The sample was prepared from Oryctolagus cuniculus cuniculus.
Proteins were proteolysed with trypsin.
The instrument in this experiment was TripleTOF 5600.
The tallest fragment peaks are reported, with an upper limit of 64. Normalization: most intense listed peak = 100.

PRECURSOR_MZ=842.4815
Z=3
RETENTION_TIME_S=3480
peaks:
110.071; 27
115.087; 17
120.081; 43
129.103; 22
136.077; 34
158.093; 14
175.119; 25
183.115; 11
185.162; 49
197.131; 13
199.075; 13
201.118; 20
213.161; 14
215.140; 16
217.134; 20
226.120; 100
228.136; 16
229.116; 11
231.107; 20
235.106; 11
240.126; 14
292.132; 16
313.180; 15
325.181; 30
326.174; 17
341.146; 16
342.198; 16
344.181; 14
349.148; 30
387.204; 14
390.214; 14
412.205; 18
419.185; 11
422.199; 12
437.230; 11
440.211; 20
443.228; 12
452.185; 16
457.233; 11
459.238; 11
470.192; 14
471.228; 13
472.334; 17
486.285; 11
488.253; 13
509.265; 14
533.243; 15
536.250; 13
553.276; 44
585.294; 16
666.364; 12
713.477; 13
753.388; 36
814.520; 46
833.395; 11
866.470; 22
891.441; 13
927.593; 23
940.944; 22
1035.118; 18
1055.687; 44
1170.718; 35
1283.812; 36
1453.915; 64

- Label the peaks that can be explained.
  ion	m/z
y1 +R	175.119
y6	713.477
y7 +T	814.520
y8 +L	927.593
y9 +K	1055.687
y10 +D	1170.718
y11 +L	1283.812
y13 +GL	1453.915
y18++	1035.118
b2 +LV	213.161
b3 +E	342.198
b4 +D	457.233
y1-NH3	158.093
a2	185.162
internal DPQ	341.146
internal EDPQ	470.192
internal PQVY	488.253
immonium Y	136.077

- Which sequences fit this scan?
  #1 LVEDPQVYQGLLDKLTLQALLR (firm)

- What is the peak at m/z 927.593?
  m/z 927.593 = y8; the last 8 residues (LTLQALLR), charge 1+.

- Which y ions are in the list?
  y1, y6, y7, y8, y9, y10, y11, y13 and y18.